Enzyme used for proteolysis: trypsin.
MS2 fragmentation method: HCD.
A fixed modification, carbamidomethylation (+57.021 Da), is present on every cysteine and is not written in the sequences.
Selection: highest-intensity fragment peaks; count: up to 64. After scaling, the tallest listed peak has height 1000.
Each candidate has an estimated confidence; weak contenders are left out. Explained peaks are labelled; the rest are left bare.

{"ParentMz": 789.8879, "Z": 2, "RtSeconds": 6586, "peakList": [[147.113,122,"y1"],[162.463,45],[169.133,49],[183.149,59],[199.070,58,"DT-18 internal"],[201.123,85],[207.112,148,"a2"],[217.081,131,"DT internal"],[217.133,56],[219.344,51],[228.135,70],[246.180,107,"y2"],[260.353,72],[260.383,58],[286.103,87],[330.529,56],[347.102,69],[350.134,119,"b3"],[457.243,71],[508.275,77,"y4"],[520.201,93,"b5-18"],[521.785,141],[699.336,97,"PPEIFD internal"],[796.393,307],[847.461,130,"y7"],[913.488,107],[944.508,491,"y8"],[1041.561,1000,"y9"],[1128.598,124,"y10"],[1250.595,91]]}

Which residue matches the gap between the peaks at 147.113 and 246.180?
A residue mass of 99.068, that of valine (V), matches the observed gap of 99.067.

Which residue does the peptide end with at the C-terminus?
Lysine, written K.

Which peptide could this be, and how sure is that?
YADTSPPPEIFDVK - 99%

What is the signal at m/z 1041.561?
What appears at m/z 1041.561 is y9, namely the last 9 residues (PPPEIFDVK), charge 1+.

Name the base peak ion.
The signal at m/z 1041.561 corresponds to y9, namely the last 9 residues (PPPEIFDVK), charge 1+.